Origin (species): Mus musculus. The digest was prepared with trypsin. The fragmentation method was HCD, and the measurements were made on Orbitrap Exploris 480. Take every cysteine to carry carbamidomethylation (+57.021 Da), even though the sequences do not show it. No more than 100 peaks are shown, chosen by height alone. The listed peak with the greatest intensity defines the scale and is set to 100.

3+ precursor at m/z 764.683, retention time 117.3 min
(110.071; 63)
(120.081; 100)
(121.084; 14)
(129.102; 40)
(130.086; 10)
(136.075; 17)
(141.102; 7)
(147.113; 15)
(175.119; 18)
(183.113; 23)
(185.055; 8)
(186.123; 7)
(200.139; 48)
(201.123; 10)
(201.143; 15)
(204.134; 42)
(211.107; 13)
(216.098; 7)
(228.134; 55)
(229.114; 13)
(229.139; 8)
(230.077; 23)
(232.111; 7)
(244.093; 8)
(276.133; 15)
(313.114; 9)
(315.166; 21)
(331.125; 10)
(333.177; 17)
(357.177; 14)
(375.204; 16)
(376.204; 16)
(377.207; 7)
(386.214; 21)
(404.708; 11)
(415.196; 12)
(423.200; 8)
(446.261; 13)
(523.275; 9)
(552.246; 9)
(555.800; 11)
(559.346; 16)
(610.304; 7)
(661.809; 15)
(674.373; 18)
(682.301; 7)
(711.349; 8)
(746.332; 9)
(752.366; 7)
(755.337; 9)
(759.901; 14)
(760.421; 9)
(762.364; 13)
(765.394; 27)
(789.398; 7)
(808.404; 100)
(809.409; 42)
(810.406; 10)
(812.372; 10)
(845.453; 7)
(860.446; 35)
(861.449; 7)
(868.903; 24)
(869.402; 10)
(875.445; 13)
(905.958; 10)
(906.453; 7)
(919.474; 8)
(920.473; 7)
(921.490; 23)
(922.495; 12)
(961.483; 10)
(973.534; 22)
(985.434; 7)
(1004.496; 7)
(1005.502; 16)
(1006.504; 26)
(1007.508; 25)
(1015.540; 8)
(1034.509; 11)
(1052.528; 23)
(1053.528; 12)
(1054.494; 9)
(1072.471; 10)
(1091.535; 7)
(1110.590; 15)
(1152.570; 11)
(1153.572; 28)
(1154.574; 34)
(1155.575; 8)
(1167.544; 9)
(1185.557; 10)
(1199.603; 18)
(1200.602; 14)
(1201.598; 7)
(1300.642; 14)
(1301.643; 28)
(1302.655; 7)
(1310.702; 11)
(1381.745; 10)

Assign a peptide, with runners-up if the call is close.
{"DNTCVVEFQFMLPTSHPNR": "fairly high, 90%"}

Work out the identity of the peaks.
| m/z | ion |
|---|---|
| 110.07 | imm(H) |
| 120.08 | imm(F) |
| 121.08 | imm(F) isotope |
| 175.12 | y1 |
| 230.08 | b2 |
| 313.11 | b3-H2O |
| 331.13 | b3 |
| 386.21 | y3 |
| 404.71 | y7^2 |
| 423.20 | FQF internal |
| 523.28 | y4 |
| 552.25 | EFQF internal |
| 610.30 | y5 |
| 711.35 | y6 |
| 808.40 | y7 |
| 809.41 | y7 isotope |
| 810.41 | y7 2nd isotope |
| 921.49 | y8 |
| 922.50 | y8 isotope |
| 1034.51 | y9-H2O |
| 1052.53 | y9 |
| 1053.53 | y9 isotope |
| 1199.60 | y10 |
| 1200.60 | y10 isotope |
| 1201.60 | y10 2nd isotope |

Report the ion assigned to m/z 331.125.
m/z 331.125 is assigned as b3, that is, the first 3 residues (DNT), charge 1+.

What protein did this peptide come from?
Acetyl-CoA carboxylase 1 (Acaca, Q5SWU9), residues 1172 to 1190.

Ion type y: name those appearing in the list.
y1, y3, y4, y5, y6, y7, y8, y9 and y10.